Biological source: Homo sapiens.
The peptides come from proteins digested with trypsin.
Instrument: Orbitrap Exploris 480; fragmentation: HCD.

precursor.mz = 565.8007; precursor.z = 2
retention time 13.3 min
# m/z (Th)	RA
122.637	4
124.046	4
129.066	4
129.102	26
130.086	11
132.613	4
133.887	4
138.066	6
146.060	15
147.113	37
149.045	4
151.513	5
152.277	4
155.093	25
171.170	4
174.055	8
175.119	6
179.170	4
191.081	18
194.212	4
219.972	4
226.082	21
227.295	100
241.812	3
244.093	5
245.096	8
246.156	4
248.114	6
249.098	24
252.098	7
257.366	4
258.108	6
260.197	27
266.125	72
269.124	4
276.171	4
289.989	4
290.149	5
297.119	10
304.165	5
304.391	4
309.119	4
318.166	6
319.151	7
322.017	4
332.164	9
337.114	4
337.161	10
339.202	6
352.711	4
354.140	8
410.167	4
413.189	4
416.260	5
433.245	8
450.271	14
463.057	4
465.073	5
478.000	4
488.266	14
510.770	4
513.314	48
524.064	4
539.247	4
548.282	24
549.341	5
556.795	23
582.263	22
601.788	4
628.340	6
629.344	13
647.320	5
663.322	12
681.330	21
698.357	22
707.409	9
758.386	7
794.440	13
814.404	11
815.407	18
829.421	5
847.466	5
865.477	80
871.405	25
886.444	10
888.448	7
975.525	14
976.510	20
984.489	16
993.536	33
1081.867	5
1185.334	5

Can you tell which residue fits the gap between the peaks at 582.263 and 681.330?
Measured gap 99.067 versus residue mass 99.068: a match to valine (V).

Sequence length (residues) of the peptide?
10 residues.

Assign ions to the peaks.
| m/z | ion |
|---|---|
| 147.11 | y1+ +K |
| 260.20 | y2+ +L |
| 450.27 | y3+ +W[+3.9949] |
| 549.34 | y4+ +V |
| 707.41 | y6+ +GT |
| 794.44 | y7+ +S |
| 865.48 | y8+ +A |
| 433.25 | y8++ |
| 993.54 | y9+ +Q |
| 266.13 | b2+ +HQ |
| 337.16 | b3+ +A |
| 582.26 | b6+ +SGT |
| 681.33 | b7+ +V |
| 871.41 | b8+ +W[+3.9949] |
| 984.49 | b9+ +L |
| 129.10 | y1-H2O+ |
| 130.09 | y1-NH3+ |
| 847.47 | y8-H2O+ |
| 975.53 | y9-H2O+ |
| 976.51 | y9-NH3+ |
| 488.27 | y9-H2O++ |
| 248.11 | b2-H2O+ |
| 249.10 | b2-NH3+ |
| 319.15 | b3-H2O+ |
| 663.32 | b7-H2O+ |
| 332.16 | b7-H2O++ |
| 556.80 | prec-H2O++ |
| 276.17 | internal W[+3.9949]L-CO |
| 290.15 | internal VW[+3.9949] |
| 304.17 | internal W[+3.9949]L |

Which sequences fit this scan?
HQASGTVW[+3.9949]LK 0.90

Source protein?
Integrin alpha-7 (ITGA7, Q13683), residues 599 to 608.

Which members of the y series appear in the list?
y1, y2, y3, y4, y6, y7, y8 and y9.